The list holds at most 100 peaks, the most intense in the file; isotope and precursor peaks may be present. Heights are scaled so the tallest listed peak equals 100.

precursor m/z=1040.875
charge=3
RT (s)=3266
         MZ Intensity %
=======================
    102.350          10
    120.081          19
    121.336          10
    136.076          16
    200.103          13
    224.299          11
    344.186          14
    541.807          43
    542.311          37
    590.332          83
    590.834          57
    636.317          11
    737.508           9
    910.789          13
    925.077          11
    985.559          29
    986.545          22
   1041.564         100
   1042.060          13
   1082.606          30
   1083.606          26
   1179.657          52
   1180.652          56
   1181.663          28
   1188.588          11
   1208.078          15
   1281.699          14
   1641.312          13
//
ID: AQASFLNNPMLTLEYFTPPPFGPLAAGQK (confidence 60%)
Precursor neutral mass: 3119.603 Da
Peak annotations: y(10) = 985.559; y(11) = 1082.606; y(11)++ = 541.807; y(12) = 1179.657; y(12)++ = 590.332; b(2) = 200.103; int(TLE) = 344.186; immonium F = 120.081; immonium Y = 136.076; y(11)++ iso1 = 542.311; y(12)++ iso1 = 590.834; y(11) iso1 = 1083.606; y(12) iso1 = 1180.652; y(12) iso2 = 1181.663

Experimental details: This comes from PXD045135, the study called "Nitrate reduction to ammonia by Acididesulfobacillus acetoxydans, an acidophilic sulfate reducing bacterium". In terms of species, the sample is from Acididesulfobacillus acetoxydans. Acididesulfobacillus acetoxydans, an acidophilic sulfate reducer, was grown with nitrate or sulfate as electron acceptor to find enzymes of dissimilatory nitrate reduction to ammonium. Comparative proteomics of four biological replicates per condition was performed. The sample: strain: DSM 29876; material: cells; medium: anoxic basal medium with glycerol and yeast extract; time: mid-exponential phase; treatment: nitrate as electron acceptor (20 mM nitrate). Peptides were produced with trypsin as the protease. The instrument in this experiment was Orbitrap Exploris 480; ions were fragmented by HCD.